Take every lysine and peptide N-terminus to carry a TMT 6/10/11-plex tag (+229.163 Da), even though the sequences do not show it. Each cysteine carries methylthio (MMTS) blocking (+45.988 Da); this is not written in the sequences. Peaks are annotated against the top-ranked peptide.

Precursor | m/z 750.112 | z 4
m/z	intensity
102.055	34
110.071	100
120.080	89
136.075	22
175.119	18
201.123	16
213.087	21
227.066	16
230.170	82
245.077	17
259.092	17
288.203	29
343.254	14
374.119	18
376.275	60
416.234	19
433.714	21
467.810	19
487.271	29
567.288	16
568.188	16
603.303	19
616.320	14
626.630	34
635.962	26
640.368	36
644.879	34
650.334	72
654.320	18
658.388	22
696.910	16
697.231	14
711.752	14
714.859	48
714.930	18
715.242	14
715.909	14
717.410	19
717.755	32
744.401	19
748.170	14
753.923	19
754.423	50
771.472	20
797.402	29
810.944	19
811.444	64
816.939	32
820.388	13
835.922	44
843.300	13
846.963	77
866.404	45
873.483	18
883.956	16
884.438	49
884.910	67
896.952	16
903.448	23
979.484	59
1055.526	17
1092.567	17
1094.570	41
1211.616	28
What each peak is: y1 = 175.119; y5 = 567.288; y6 = 654.320; y8 = 866.404; y9 = 979.484; y10 = 1092.567; b2 = 416.234; b3 = 487.271; b4 = 650.334; b5 = 797.402; b6 = 884.438; b8 = 1094.570; b9++ = 616.320; b12++ = 820.388; b13++ = 884.910; b14+++ = 635.962; y11-H2O = 1211.616; y16-H3PO4++ = 903.448; b11-H3PO4++ = 714.859; b13-H3PO4++ = 835.922; internal DP = 213.087; imm. E = 102.055; imm. H = 110.071; imm. F = 120.080; imm. Y = 136.075; cleaved tag = 230.170
Top candidate: ADAYFSPIHS[Phospho]QLEHLLDPSSFTGR (confidence 0.99)
Modified residues: phosphorylation on S10; Molecular formula: C129[13C]4H199N33[15N]O43P; Matched intensity: 52%; Cleavages seen: 15 of 23; Protein: Adenylosuccinate lyase (Adsl, P54822); Position in protein: 429-452

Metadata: The material is from Mus musculus. Sample conditions: strain: C57BL/6J; material: quadriceps muscle; extract: TiO2 phosphopeptide enrichment (acetyl-lysine flow-through); sex: female; mixed groups: young, aged, aged + Corylin, pooled reference. The protease here was trypsin. The instrument in this experiment was Orbitrap Fusion Lumos.